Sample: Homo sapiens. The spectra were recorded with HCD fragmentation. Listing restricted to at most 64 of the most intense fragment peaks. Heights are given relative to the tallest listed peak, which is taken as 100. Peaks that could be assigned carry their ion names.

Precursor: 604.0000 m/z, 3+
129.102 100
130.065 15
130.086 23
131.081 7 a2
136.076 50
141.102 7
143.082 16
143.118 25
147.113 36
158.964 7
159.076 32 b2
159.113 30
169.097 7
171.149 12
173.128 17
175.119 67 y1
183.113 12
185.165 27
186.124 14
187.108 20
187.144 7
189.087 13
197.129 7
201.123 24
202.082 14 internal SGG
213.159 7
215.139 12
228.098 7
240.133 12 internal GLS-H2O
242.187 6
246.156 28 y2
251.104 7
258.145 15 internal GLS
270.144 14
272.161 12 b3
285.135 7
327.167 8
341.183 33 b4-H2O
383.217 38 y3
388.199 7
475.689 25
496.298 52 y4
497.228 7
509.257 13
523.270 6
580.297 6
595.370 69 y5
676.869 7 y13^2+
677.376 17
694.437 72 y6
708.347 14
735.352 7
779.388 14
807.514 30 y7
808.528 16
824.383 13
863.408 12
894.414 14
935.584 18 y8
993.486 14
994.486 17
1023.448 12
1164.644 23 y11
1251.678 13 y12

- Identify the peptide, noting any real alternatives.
  TGLSVTSGGDQLVVLHAR 99%

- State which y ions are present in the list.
  y1, y2, y3, y4, y5, y6, y7, y8, y11, y12 and y13.

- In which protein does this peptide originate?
  Unconventional myosin-Ig (MYO1G, B0I1T2), residues 917 to 934.